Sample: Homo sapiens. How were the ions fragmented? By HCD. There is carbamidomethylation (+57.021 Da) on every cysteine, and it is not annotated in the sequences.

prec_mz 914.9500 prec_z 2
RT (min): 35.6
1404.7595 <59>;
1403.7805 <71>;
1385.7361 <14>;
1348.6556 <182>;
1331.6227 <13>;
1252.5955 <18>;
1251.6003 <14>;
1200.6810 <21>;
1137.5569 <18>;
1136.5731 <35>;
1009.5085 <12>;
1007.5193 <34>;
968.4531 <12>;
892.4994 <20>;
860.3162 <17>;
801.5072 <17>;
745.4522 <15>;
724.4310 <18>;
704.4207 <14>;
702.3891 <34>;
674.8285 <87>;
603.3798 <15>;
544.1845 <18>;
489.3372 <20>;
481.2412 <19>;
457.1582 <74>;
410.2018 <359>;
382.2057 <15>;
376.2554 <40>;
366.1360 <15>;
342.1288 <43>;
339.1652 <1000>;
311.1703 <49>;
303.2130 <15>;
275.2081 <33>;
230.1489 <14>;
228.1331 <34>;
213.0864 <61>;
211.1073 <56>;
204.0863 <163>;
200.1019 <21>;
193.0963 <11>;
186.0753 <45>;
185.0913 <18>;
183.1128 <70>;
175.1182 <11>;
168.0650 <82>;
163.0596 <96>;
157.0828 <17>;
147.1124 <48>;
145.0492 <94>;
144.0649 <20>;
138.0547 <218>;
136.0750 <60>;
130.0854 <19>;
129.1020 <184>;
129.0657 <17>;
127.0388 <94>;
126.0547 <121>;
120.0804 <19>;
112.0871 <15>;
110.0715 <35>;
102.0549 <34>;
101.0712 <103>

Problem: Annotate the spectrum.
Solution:
- y(1), 147.11
- y(2), 275.21
- y(3), 376.26
- y(4), 489.34
- y(5), 603.38
- y(6), 704.42
- y(8), 892.50
- y(10), 1136.57
- y(11), 1251.60
- y(12), 1348.66
- y(12)++, 674.83
- b(2), 211.11
- b(3), 339.17
- b(4), 410.20
- b(5), 481.24
- y(1)-H2O, 129.10
- y(1)-NH3, 130.09
- y(12)-NH3, 1331.62
- b(2)-H2O, 193.10
- a(2), 183.11
- a(3), 311.17
- a(4), 382.21
- internal-PD-CO, 185.09
- internal-QA, 200.10
- internal-PD, 213.09
- internal-VQ, 228.13
- internal-TK, 230.15
- internal-PDE, 342.13
- internal-PDED, 457.16
- internal-PDEDS, 544.18
- imm. Q, 101.07
- imm. E, 102.05
- y(11) iso1, 1252.60

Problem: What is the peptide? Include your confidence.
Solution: (pyro)-QVQAAPDEDSTTNITKK (prob. 99%)